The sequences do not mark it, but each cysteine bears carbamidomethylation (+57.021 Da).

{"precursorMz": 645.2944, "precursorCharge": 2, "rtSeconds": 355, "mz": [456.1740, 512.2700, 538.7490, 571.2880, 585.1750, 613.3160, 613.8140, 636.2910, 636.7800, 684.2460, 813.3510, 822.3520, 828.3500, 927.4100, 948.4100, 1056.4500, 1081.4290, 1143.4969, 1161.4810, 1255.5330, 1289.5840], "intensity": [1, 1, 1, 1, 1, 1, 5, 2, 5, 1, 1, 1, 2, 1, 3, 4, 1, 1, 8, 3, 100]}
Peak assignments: {"1161.4810": "y10", "828.3500": "b7", "927.4100": "b8 +V", "1056.4500": "b9 +E", "1143.4969": "b10 +S", "636.2910": "p-H2O 2+", "636.7800": "p-NH3 2+", "1289.5840": "p"}
Candidate sequences:
  KPENDEDVESK	0.99
Mods: none
Elemental formula: C52H84N14O24
Theoretical neutral mass: 1288.5783 Da
Precursor error: -3.1 ppm
Share of listed intensity explained: 85%
Cleavages seen: 5 of 10
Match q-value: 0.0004
Taxon: Mus musculus
Order taken from the database: P2-D7

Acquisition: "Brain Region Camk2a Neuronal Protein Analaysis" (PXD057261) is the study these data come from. The sample originates from Mus musculus. Brain tissue sonicated in urea/SDS lysis buffer, lipid and nucleic acid removal, pre-clearing, enrichment of azide-labelled proteins on DBCO agarose beads, digestion, desalting; nanoElute C18 25 cm, 32 min gradient, timsTOF Pro DDA-PASEF. The sample: extract: BONCAT-labelled protein enrichment (DBCO beads). The proteins were cleaved with trypsin. Instrument for these spectra: timsTOF Pro.